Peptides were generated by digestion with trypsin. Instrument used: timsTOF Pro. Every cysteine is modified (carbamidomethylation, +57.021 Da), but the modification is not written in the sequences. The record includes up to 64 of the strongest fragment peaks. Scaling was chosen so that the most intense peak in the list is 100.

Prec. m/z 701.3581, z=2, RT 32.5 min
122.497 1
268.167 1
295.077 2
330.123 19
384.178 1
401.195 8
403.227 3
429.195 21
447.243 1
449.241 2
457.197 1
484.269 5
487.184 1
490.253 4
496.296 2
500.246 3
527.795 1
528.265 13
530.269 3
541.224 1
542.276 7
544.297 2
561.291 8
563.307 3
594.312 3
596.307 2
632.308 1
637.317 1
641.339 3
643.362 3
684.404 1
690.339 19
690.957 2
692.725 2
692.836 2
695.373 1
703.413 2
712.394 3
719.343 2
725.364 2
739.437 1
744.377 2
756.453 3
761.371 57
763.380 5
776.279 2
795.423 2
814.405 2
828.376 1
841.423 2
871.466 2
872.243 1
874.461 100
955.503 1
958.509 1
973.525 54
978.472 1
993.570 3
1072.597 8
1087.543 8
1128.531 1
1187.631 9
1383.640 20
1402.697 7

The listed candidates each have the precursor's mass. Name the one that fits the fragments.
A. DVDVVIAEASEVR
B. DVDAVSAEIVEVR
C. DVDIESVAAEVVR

DVDVVIAEASEVR, choice A. Matched fragment ions of the b and y series: 17 for A, 6 for B and 5 for C.

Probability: 99%
Explained peaks: 874.461 (y8), 761.371 (y7), 973.525 (y9), 429.195 (b4), 330.123 (b3), 690.339 (y6), 528.265 (b5), 1187.631 (y11), 561.291 (y5), 1072.597 (y10), 490.253 (y4), 594.312 (y11^2), 403.227 (y3), 712.394 (b7), 641.339 (b6), 841.423 (b8), 692.836 (precursor-NH3^2), 955.503 (y9-H2O), 527.795 (y10-H2O^2), 1128.531 (b11)